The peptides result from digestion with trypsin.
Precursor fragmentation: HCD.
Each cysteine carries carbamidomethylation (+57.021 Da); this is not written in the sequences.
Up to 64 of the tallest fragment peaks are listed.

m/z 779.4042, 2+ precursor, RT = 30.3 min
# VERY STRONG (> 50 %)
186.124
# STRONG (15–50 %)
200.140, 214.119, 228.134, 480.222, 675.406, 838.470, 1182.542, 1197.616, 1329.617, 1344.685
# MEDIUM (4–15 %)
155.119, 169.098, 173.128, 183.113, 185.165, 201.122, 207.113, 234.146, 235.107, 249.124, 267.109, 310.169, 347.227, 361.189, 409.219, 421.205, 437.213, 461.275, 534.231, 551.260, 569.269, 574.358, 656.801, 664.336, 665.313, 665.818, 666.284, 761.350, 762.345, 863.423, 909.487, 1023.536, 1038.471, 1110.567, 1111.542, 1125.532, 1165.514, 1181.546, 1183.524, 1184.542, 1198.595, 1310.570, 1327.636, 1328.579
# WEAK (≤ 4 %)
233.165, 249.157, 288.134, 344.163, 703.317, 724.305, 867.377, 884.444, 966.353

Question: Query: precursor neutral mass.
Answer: A neutral mass of 1556.794 Da follows from (m/z − 1.00728) × 2.

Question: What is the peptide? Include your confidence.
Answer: NVFSSNAYTLNISK (prob. 0.99)

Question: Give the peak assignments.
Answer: 173.128 [internal IS-CO]; 183.113 [internal IS-H2O]; 186.124 [a(2)+]; 200.140 [internal LN-CO]; 201.122 [internal IS]; 207.113 [internal FS-CO]; 214.119 [b(2)+]; 228.134 [internal LN]; 234.146 [y(2)+]; 235.107 [internal FS]; 344.163 [b(3)-NH3+]; 347.227 [y(3)+]; 361.189 [b(3)+]; 461.275 [y(4)+]; 574.358 [y(5)+]; 664.336 [y(12)-NH3++]; 675.406 [y(6)+]; 703.317 [b(7)-NH3+]; 838.470 [y(7)+]; 1023.536 [y(9)+]; 1110.567 [y(10)+]; 1197.616 [y(11)+]; 1344.685 [y(12)+]